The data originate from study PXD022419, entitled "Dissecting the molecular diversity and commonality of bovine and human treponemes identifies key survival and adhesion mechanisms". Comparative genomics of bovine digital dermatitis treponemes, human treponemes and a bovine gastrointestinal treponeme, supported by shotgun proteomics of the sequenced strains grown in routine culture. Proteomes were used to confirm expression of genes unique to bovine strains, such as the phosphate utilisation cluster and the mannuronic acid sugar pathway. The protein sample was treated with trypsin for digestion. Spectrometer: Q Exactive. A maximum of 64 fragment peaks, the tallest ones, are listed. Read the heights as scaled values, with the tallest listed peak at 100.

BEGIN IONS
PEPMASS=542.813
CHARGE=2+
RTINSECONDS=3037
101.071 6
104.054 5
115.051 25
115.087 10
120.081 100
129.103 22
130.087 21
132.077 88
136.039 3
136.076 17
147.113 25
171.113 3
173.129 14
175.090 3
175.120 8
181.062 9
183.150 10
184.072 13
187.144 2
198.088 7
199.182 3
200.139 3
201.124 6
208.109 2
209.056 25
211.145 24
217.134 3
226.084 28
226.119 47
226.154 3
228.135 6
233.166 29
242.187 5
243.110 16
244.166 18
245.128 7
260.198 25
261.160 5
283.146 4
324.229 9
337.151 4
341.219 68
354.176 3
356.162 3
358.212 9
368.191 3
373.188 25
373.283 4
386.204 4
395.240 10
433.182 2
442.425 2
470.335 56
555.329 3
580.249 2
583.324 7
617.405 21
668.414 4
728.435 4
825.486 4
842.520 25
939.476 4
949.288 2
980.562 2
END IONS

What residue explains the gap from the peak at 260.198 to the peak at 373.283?
The observed gap, 113.085, agrees with the residue mass of leucine or isoleucine (L/I), 113.084.

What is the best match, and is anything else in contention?
* NQPQFPLLK (0.99)

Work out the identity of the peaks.
mz,ion
101.071,imm. Q
120.081,imm. F
129.103,y1-H2O
130.087,y1-NH3
147.113,y1
226.084,b2-NH3
242.187,y2-H2O
243.110,b2
260.198,y2
324.229,PLL internal
354.176,QPQ internal
358.212,FPL internal
373.188,PQF internal
373.283,y3
470.335,y4
583.324,PQFPL internal
617.405,y5
728.435,y6-NH3
825.486,y7-NH3
842.520,y7

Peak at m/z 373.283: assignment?
What appears at m/z 373.283 is y3, namely the last 3 residues (LLK), charge 1+.